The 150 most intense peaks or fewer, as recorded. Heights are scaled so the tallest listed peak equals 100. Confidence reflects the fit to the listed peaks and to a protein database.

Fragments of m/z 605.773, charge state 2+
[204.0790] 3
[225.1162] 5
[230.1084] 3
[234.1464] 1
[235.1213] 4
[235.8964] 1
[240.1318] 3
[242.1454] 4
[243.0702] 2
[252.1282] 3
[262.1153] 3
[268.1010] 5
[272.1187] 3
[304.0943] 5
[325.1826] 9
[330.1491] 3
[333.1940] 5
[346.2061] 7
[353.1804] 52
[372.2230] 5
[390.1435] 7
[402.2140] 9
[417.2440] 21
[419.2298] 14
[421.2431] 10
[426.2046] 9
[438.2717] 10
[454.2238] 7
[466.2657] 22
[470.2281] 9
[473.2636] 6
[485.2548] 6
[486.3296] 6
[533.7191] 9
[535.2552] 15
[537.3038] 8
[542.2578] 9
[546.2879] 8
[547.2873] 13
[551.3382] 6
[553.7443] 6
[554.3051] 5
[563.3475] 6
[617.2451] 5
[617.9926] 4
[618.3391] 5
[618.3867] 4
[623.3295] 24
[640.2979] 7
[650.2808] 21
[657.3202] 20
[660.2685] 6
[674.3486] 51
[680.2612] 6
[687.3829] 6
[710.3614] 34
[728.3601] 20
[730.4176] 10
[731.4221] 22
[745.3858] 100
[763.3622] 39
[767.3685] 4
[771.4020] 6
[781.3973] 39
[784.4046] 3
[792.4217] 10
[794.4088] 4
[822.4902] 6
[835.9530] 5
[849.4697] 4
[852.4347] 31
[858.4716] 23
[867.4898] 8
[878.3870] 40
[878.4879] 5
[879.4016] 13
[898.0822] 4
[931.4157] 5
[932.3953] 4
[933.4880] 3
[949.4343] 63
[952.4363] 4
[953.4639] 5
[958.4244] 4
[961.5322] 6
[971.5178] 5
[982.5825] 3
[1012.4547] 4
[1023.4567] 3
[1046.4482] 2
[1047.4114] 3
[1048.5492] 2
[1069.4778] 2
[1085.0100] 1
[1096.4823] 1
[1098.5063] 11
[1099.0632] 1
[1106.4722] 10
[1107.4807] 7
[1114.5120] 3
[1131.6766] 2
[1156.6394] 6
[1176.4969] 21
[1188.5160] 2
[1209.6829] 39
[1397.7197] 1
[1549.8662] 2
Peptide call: NFADIDDSWK, very high
Modifications: none
Theoretical neutral mass: 1209.5302 Da
Share of listed intensity explained: 18%
Bond coverage: 7 of 9
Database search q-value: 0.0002
Protein: Alpha-galactosidase A (GLA, P06280)
Order not shown by the fragments: D7-S8, W9-K10
Ions assigned: 262.1153: b2, 333.1940: y2, 402.2140: y3-H2O, 535.2552: y4, 650.2808: y5, 763.3622: y6, 878.3870: y7, 931.4157: y8-H2O, 932.3953: y8-NH3, 949.4343: y8, 1047.4114: b9-NH3, 1096.4823: y9

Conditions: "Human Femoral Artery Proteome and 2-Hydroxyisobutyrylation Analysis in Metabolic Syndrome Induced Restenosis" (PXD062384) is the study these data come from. The specimen is from Homo sapiens. The study examines how metabolic syndrome relates to restenosis after stenting in peripheral arterial disease, profiling the proteome and lysine 2-hydroxyisobutyrylation (Khib) in human femoral artery tissue. Whole-proteome and Khib-modified peptide analyses were performed on restenotic vessels from patients with and without metabolic syndrome. The peptides come from proteins digested with trypsin. MS used: timsTOF Pro. Processing: isotope clusters collapsed and converted to charge 1; other peaks left as measured.